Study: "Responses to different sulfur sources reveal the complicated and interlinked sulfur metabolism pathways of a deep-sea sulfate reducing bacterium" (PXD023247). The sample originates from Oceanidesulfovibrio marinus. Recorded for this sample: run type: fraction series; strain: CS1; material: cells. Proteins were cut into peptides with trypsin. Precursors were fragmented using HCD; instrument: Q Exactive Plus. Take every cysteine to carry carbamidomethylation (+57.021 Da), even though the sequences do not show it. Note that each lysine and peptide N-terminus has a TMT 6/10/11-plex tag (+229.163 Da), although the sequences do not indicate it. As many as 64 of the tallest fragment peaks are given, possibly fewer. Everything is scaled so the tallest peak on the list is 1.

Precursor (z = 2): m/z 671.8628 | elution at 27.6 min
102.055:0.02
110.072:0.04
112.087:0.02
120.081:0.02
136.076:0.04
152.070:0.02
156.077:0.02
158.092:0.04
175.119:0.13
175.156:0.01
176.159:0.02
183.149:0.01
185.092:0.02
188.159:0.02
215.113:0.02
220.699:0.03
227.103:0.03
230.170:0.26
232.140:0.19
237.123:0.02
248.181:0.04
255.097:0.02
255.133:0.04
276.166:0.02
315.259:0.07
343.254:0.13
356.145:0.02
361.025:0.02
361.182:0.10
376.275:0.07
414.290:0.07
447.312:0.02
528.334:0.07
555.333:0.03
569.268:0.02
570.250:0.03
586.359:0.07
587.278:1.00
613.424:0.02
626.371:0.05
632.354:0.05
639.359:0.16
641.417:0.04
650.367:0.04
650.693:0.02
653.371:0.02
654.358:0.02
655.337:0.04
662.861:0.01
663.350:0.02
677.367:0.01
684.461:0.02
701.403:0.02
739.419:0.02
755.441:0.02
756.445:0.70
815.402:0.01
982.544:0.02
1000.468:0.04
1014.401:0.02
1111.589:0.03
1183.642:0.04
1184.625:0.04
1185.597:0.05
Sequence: LANIDPEEGR
Posterior probability: 99%
Formula: C54[13C]4H96N15[15N]O20
Calculated mass: 1341.7091 Da
Precursor error: +1.4 ppm
Backbone bonds with an ion: 8 of 9
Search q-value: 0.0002
Source protein: DUF2764 family protein (DQK91_13515, A0A6P1ZGP5)
Species: Oceanidesulfovibrio marinus
Marked peaks:
y5 587.278
b5 756.445
intact tag 230.170
y2 232.140
b1 343.254
y1 175.119
y3 361.182
a1 315.259
b3 528.334
b2 414.290
y9 1000.468
b4 641.417
y1-NH3 158.092
y5-NH3 570.250
b8 1111.589
internal PE 227.103
b7 982.544
p-NH3^2+ 663.350
internal PEE 356.145
b5-NH3 739.419
a4 613.424
y2-NH3 215.113
immonium R-NH3 112.087
y5-H2O 569.268
immonium E 102.055
p-H2O^2+ 662.861